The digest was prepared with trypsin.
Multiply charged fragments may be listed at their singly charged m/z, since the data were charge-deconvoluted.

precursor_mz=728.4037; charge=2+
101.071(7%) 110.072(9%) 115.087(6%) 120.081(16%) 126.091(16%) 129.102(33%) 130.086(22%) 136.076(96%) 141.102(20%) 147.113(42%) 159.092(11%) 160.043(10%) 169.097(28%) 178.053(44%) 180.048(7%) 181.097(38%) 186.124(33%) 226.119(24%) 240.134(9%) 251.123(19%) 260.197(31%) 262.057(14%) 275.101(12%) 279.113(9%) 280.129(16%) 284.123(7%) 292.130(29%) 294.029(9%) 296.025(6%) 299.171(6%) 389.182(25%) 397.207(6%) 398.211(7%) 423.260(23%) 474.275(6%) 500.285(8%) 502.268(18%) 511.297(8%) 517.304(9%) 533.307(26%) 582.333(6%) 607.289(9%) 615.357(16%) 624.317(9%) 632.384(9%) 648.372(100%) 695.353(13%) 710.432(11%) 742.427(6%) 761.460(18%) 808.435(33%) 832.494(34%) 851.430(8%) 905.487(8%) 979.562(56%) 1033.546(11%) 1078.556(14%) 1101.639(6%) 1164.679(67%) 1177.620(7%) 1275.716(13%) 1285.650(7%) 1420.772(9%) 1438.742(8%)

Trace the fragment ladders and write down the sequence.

Converting the precursor at m/z 728.4037 (2+) to neutral mass gives 1454.793 Da.

Take water plus a proton (19.018) as the start and read the y series from the C-terminus:
y1 147.113: +128.095 = K
y2 260.197: +113.084 = L/I
y3 423.260: +163.063 = Y
y5 648.372: +225.112 = a gap that fits P + Q (order open)
y6 761.460: +113.088 = L/I
y7 832.494: +71.034 = A
y8 979.562: +147.068 = F
y9 1164.679: +185.117 = K(+57.02)
From the last y ion up to MH+: 291.12 = a gap that fits Q + Y (order open)

b series, N-terminal end first, starting from the mass of a proton (1.007):
b2 292.130: +291.123 = a gap that fits Q + Y (order open)
b(n) 624.317: +332.187 = a gap of unknown composition
b(n) 695.353: +71.036 = A
b(n) 808.435: +113.082 = L/I
b(n) 905.487: +97.052 = P
b(n) 1033.546: +128.059 = Q
Remaining mass between the last b ion and MH+ - H2O: 404.24 = a gap of unknown composition

From these steps alone: [291.123]K[Carbamidomethyl]FALPQYLK. I and L are not distinguished.

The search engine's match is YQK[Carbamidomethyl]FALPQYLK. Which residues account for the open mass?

Gap 291.123 -> YQ (291.122)
Whole peptide: calculated 1454.792 Da, measured 1454.793.

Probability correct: 0.90
Interpreted peaks: 101.071 -> Q immonium; 120.081 -> F immonium; 129.102 -> y1-H2O; 130.086 -> y1-NH3; 136.076 -> Y immonium; 147.113 -> y1; 226.119 -> internal PQ; 260.197 -> y2; 275.101 -> b2-NH3; 292.130 -> b2; 389.182 -> internal PQY; 423.260 -> y3; 502.268 -> internal LPQY; 533.307 -> y4-H2O; 607.289 -> b4-NH3; 624.317 -> b4; 648.372 -> y5; 695.353 -> b5; 761.460 -> y6; 808.435 -> b6; 832.494 -> y7; 905.487 -> b7; 979.562 -> y8; 1033.546 -> b8; 1164.679 -> y9; 1275.716 -> y10-NH3